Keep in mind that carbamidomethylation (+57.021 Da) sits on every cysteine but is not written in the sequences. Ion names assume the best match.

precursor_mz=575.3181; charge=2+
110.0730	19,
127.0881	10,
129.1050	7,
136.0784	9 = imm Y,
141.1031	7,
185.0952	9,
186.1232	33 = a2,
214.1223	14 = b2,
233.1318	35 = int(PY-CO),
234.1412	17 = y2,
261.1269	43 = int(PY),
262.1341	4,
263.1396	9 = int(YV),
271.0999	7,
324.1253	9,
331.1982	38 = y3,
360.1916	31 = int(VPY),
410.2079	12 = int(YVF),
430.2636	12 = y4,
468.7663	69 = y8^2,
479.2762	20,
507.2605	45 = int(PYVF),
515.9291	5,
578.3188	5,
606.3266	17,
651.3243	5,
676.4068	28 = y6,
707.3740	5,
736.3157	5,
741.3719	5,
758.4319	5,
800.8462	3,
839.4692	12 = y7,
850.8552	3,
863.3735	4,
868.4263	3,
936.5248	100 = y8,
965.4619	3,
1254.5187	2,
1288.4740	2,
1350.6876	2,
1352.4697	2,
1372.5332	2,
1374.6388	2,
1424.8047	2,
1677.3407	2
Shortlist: {"NVPYVFVPSK": "almost certain"}
Formula: C56H84N12O14 | Error: -1.2 ppm | Share of listed intensity explained: 74% | Bonds covered: 6 of 9 | Order taken from the database: N1-V2, V5-F6, S9-K10

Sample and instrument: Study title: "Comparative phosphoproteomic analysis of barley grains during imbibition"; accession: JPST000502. Proteins were proteolysed with trypsin. The measurements were made on TripleTOF 5600.